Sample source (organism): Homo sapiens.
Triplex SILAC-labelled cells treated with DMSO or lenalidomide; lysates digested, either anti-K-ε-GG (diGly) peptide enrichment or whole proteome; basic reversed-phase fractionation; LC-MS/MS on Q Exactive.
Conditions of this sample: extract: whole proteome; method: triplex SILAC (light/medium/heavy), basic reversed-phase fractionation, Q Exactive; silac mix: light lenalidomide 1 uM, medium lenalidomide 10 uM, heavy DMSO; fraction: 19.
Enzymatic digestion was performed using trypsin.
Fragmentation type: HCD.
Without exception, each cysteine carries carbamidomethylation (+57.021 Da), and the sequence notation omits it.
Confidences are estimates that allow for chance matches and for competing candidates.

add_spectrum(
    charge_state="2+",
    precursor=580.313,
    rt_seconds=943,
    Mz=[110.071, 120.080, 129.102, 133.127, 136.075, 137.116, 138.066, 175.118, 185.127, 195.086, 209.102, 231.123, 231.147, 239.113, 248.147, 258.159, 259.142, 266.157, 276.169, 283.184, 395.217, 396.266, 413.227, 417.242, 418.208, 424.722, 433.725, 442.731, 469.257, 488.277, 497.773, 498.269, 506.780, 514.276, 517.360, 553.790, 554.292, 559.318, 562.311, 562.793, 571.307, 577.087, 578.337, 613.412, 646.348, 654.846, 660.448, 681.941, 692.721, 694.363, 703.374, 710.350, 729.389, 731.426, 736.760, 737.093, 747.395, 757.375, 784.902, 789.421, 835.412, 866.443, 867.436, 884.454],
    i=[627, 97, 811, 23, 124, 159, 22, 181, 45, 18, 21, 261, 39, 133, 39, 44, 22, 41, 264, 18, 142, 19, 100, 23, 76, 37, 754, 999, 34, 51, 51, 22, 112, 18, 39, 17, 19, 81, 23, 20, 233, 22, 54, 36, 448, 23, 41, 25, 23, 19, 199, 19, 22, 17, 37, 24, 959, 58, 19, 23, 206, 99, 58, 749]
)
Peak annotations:
442.731,y8^2+
747.395,y7
433.725,y8-H2O^2+
884.454,y8
110.071,immonium H
646.348,y6
276.169,b2
571.307,precursor-H2O^2+
175.118,y1
395.217,b3-H2O
239.113,int. HT
506.780,y9^2+
413.227,b3
866.443,y8-H2O
120.080,immonium F
559.318,y5
867.436,y8-NH3
497.773,y9-H2O^2+
488.277,y4
185.127,int. AL
258.159,b2-H2O
417.242,y3
498.269,y9-NH3^2+
729.389,y7-H2O
259.142,b2-NH3
514.276,b4
Assignment: FKHTSAALER, near certain
PTMs: none
Chemical formula: C51H82N16O15
Monoisotopic mass: 1158.6146 Da
Explained intensity: 70%
Residues whose order the peaks leave open: L8-E9